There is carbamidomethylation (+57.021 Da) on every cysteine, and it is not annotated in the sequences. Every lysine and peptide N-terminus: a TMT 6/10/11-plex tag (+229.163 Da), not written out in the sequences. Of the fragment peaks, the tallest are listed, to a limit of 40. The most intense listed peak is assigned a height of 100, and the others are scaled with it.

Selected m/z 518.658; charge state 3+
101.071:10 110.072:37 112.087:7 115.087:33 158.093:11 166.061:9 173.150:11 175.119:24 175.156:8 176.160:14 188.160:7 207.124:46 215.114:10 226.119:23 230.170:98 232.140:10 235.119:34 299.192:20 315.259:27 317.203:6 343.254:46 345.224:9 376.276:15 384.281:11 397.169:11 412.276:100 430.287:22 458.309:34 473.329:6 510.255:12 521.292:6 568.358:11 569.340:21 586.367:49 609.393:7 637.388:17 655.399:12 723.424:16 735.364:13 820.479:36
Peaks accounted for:
101.071 Q immonium
110.072 H immonium
112.087 R-NH3 immonium
158.093 y1-NH3
175.119 y1
215.114 y2-NH3
230.170 intact tag
232.140 y2
315.259 a1
343.254 b1
345.224 y3
569.340 y5-NH3
586.367 y5
723.424 y6
First choice: IMKHLQIGR 85%
Modified residues: only the fixed ones
Theoretical neutral mass: 1552.9641 Da
Intensity explained: 42%
Precursor neutral mass: 1552.952 Da
Stretches of unproven order: M2-K3, L5-Q6

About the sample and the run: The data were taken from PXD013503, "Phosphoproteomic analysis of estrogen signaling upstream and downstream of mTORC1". Species sampled: Homo sapiens. Conditions of this sample: strain: MCF-7; material: cells; mixed conditions: estrogen; estrogen plus rapamycin. Acquisition instrument: Q Exactive.